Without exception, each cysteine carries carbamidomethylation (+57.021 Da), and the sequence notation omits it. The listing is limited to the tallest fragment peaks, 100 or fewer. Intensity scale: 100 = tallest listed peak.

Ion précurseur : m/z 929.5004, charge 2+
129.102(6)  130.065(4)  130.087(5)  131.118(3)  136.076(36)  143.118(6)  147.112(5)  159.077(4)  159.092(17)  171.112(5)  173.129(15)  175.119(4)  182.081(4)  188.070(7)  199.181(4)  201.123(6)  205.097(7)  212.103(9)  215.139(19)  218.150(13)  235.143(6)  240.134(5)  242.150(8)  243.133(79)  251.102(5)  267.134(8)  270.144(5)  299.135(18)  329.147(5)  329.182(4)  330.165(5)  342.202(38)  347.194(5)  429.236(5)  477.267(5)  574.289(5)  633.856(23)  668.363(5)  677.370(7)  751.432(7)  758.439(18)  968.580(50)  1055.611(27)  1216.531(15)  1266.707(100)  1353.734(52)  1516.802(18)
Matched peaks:
ion	m/z
y_1-H2O+	129.102
y_1-NH3+	130.087
imm. Y	136.076
internal LG-CO	143.118
y_1+	147.112
internal LG	171.112
y_2-NH3+	201.123
internal PN	212.103
a_2+	215.139
y_2+	218.150
internal GAL	242.150
b_2+	243.133
internal YS	251.102
internal SPN	299.135
y_3-H2O+	329.182
y_3-NH3+	330.165
b_3+	342.202
y_3+	347.194
b_5-H2O+	574.289
y_13++	633.856
y_14-H2O++	668.363
y_14++	677.370
y_8+	758.439
y_10+	968.580
y_11+	1055.611
y_13+	1266.707
y_14+	1353.734
y_15+	1516.802
Candidate peptides: {"LEVYSPNSPLGGALLEAK": 0.99}
Modified residues: none | Formula: C84H136N20O27 | Calculated mass: 1856.9884 Da | Precursor mass error: -1.1 ppm | Matched intensity: 82% | Bonds covered: 10 of 17 | Neutral mass: 1856.986 Da | Order not fixed by the main ion series: L1-E2, P6-N7, P9-L10, G11-L15

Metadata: Peptides were produced with trypsin as the protease. Recorded with HCD fragmentation (instrument: Q Exactive).